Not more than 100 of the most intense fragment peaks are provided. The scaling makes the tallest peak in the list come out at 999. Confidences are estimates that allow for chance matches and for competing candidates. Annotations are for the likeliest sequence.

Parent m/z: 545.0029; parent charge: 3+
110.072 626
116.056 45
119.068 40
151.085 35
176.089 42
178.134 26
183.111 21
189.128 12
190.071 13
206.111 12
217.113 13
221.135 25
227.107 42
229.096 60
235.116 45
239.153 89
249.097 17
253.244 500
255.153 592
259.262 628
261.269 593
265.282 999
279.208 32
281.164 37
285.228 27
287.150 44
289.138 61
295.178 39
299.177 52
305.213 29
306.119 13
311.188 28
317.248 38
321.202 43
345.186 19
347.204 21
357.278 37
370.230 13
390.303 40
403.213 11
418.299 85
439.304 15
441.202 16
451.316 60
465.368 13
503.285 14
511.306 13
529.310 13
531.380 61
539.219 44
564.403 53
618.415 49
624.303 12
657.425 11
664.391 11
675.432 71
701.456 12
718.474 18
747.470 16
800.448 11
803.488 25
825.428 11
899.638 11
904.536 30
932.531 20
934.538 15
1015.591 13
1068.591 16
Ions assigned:
* 110.072 = imm H
* 418.299 = b(1)
* 675.432 = b(4)
* 531.380 = b(2)
* 451.316 = y(1)
* 564.403 = y(2)
* 618.415 = b(3)
* 390.303 = a(1)
* 904.536 = a(7)
* 305.213 = intact tag
* 803.488 = b(6)
* 932.531 = b(7)
* 1015.591 = y(7)
* 701.456 = y(3)
* 657.425 = b(4)-H2O
Top candidate: [+304.2071]-LLSGAGEHLK[+304.2071]
Probability: 90%
Modifications: a TMTpro tag on the N-terminus and a TMTpro tag on K10; Elemental formula: C61[13C]14H127N15[15N]4O20; Monoisotopic mass: 1631.9856 Da; Share of listed intensity explained: 20%; Observed mass: 1631.987 Da; Specificity: one end was not made by the enzyme

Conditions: The specimen is from Cricetulus griseus. Sample details: run type: fraction series; strain: CHO-K1 GS; material: cells; extract: tryptic peptides, high pH reversed-phase fraction; fraction: fraction 3. For digestion, trypsin was used. Tandem mass spectra were obtained on timsTOF Pro.